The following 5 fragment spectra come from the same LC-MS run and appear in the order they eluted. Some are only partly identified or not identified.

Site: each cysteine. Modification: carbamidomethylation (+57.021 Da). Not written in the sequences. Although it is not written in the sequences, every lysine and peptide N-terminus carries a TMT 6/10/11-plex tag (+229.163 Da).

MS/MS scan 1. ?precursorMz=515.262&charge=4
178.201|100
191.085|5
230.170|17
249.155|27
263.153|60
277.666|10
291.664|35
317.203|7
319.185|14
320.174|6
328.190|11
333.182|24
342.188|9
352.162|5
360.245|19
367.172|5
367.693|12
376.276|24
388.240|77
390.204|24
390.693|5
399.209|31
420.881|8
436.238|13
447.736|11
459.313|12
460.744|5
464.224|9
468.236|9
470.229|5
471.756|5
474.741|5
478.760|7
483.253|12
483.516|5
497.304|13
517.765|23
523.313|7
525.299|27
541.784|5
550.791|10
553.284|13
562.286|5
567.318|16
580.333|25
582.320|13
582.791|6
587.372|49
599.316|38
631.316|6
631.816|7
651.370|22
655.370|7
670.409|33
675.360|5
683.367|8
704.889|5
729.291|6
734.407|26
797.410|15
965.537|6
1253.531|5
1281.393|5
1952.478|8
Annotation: {"y1": 376.276, "y2": 523.313, "y3": 580.333, "y4": 651.370, "y6++": 468.236, "y9++": 582.791, "y10++": 631.316, "b1": 317.203, "b2": 388.240, "b3": 525.299, "b3++": 263.153, "b4": 582.320, "b4++": 291.664, "b5": 683.367, "b5++": 342.188, "b6": 797.410, "b6++": 399.209, "b7++": 447.736, "b8++": 483.253, "b10++": 562.286, "b11+++": 420.881, "y2-CH4SO": 459.313, "y4-CH4SO": 587.372, "y5-CH4SO": 734.407, "y6-CH4SO++": 436.238, "y9-CH4SO++": 550.791, "y10-CH4SO++": 599.316, "b5-H2O++": 333.182, "b6-H2O++": 390.204, "b6-NH3++": 390.693, "b8-NH3++": 474.741, "b9-H2O++": 517.765, "b10-H2O++": 553.284, "a2": 360.245, "a3": 497.304, "a5": 655.370, "int(AHGT)": 367.172, "int(PASAH)": 464.224, "tag ion": 230.170, "y10++ isotope": 631.816}
Proposed sequence: SAHGTNPASAHM[Oxidation]AGM[Oxidation]K [99%]
Mods: oxidation on M12 and oxidation on M15
Monoisotopic mass: 2057.0188 Da
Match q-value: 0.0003

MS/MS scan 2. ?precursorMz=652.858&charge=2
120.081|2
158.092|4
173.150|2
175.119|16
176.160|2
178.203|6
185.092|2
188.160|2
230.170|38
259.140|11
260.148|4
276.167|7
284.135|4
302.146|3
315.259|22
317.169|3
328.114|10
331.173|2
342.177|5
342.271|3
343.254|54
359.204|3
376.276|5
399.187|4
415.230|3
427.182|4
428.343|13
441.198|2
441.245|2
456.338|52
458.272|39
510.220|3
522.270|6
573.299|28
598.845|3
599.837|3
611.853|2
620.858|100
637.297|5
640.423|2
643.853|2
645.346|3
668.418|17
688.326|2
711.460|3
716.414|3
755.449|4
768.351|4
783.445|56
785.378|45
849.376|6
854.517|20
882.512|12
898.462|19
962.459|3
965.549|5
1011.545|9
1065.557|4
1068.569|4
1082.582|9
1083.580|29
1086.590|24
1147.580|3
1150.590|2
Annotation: {"y1": 175.119, "y2": 276.167, "y4": 522.270, "y5": 637.297, "y7": 849.376, "y8": 962.459, "b1": 343.254, "b2": 456.338, "b4": 668.418, "b5": 783.445, "b6": 882.512, "y1-NH3": 158.092, "y2-NH3": 259.140, "y3-CH4SO": 359.204, "y4-CH4SO": 458.272, "y5-CH4SO": 573.299, "y6-CH4SO": 688.326, "y7-CH4SO": 785.378, "y8-CH4SO": 898.462, "b7-CH4SO": 965.549, "b7-H2O": 1011.545, "a1": 315.259, "a2": 428.343, "a4": 640.423, "a5": 755.449, "a6": 854.517, "parent-CH4SO++": 620.858, "parent-H2O++": 643.853, "int(PDD)": 328.114, "int(PDDV)": 427.182, "int(IPDD)": 441.198, "tag ion": 230.170}
Proposed sequence: LIPDDVM[Oxidation]TR [99%]
Mods: oxidation on M7
Monoisotopic mass: 1303.7009 Da
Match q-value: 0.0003

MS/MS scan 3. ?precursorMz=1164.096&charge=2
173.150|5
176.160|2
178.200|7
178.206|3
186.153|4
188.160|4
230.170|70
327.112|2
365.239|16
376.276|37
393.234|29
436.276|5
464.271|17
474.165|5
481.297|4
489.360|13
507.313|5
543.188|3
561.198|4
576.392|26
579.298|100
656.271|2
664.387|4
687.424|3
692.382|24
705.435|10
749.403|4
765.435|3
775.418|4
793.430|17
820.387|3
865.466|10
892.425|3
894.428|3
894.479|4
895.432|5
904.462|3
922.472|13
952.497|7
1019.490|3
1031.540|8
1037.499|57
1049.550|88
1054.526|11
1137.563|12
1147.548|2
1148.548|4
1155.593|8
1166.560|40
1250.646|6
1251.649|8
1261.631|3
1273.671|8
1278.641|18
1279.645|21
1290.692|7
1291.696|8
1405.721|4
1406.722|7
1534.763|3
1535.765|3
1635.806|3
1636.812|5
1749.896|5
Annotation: {"y1": 376.276, "y2": 489.360, "y3": 576.392, "y4": 705.435, "y5": 865.466, "y6": 952.497, "y7": 1049.550, "y9": 1290.692, "y10": 1405.721, "y11": 1534.763, "y12": 1635.806, "b1": 393.234, "b2": 464.271, "b3": 579.298, "b4": 692.382, "b5": 793.430, "b6": 922.472, "b7": 1037.499, "b9": 1278.641, "y4-H2O": 687.424, "y7-H2O": 1031.540, "y9-NH3": 1273.671, "b5-H2O": 775.418, "b6-H2O": 904.462, "b7-H2O": 1019.490, "b8-H2O": 1147.548, "a1": 365.239, "a2": 436.276, "a4": 664.387, "a5": 765.435, "a6": 894.479, "a9": 1250.646, "parent-NH3++": 1155.593, "int(PSCE)": 474.165, "int(PSCES)": 561.198, "tag ion": 230.170, "a9 isotope": 1251.649, "b9 isotope": 1279.645, "y9 isotope": 1291.696, "y11 isotope": 1535.765, "y12 isotope": 1636.812}
Proposed sequence: YADLTEDQLPSCESLK [99%]
Mods: only the fixed ones
Monoisotopic mass: 2326.1768 Da
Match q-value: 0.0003

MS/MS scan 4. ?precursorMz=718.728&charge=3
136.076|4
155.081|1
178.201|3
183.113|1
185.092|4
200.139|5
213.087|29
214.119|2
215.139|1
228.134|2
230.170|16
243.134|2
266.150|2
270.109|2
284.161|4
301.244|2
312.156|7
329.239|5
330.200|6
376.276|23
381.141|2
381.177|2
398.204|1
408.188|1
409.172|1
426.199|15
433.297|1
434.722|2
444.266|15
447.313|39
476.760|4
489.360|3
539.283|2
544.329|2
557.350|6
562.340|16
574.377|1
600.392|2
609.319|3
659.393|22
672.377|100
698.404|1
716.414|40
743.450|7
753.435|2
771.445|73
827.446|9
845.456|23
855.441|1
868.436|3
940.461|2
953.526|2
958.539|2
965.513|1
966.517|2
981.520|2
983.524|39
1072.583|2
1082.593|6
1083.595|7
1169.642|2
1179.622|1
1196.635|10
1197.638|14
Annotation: {"y1": 376.276, "y2": 447.313, "y3": 562.340, "y4": 659.393, "y4++": 330.200, "y5": 716.414, "y6": 845.456, "y7": 958.539, "y8": 1072.583, "y15+++": 609.319, "b1": 329.239, "b2": 444.266, "b3": 557.350, "b4": 672.377, "b5": 771.445, "b7": 983.524, "b8": 1082.593, "b9": 1196.635, "y3-H2O": 544.329, "y5-H2O": 698.404, "y6-H2O": 827.446, "b5-H2O": 753.435, "b7-H2O": 965.513, "a1": 301.244, "a5": 743.450, "int(GP)": 155.081, "int(PD-CO)": 185.092, "int(NI-CO)": 200.139, "int(PD)": 213.087, "int(VN)": 214.119, "int(IE-CO)": 215.139, "int(NI)": 228.134, "int(IE)": 243.134, "int(GPD)": 270.109, "int(DVP)": 312.156, "int(PDVN)": 426.199, "int(PDVNI)": 539.283, "tag ion": 230.170, "b7-H2O isotope": 966.517, "b8 isotope": 1083.595, "b9 isotope": 1197.638}
Proposed sequence: VDIDVPDVNIEGPDAK [80%]; else another sequence or form [20%]

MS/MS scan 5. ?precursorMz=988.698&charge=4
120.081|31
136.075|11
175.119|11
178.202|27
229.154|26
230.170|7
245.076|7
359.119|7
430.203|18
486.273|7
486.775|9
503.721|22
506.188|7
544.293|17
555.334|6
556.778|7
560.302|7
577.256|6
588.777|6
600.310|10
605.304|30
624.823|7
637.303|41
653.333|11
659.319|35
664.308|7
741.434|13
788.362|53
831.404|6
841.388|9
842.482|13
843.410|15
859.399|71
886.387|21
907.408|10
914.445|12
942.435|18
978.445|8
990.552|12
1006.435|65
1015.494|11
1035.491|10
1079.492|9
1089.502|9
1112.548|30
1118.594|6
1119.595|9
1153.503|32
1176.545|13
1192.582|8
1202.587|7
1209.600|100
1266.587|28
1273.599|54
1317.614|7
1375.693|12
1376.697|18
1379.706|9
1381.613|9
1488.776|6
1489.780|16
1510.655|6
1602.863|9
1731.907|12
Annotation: {"y1": 175.119, "y6": 664.308, "y8": 907.408, "y9": 978.445, "y10": 1079.492, "y11": 1176.545, "y11++": 588.777, "y12": 1273.599, "y12++": 637.303, "b4": 544.293, "b5": 659.319, "b6": 788.362, "b7": 859.399, "b8": 1006.435, "b9": 1153.503, "b10": 1266.587, "b11": 1381.613, "b12": 1510.655, "y6-CH4SO": 600.310, "y8-CH4SO": 843.410, "y9-CH4SO": 914.445, "y10-CH4SO": 1015.494, "y11-CH4SO": 1112.548, "y11-CH4SO++": 556.778, "y12-CH4SO": 1209.600, "y12-CH4SO++": 605.304, "y14-CH4SO": 1379.706, "b7-H2O": 841.388, "b8-CH4SO": 942.435, "b9-CH4SO": 1089.502, "b10-CH4SO": 1202.587, "b11-CH4SO": 1317.614, "a7": 831.404, "int(DE)": 245.076, "int(DEN)": 359.119, "int(DENF)": 506.188, "imm(F)": 120.081, "imm(Y)": 136.075, "tag ion": 230.170}
Proposed sequence: AAGDDEAM[Oxidation]FIDENFCTALEYGLPPTAGWGM[Oxidation]GIDR [90%]
Mods: oxidation on M8 and oxidation on M30
Monoisotopic mass: 3950.7640 Da
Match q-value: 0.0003

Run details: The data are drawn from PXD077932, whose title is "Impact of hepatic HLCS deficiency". Sample organism: Mus musculus. Recorded for this sample: run type: fraction series; material: liver; genotype: Hlcs floxed; time: 24 h fasted; tmt mix: eGFP-injected control and iCre-injected Hlcs liver knockout; fraction: 15. Proteins were cut into peptides with trypsin. Fragmentation was carried out by HCD, with Orbitrap Fusion Lumos as the instrument.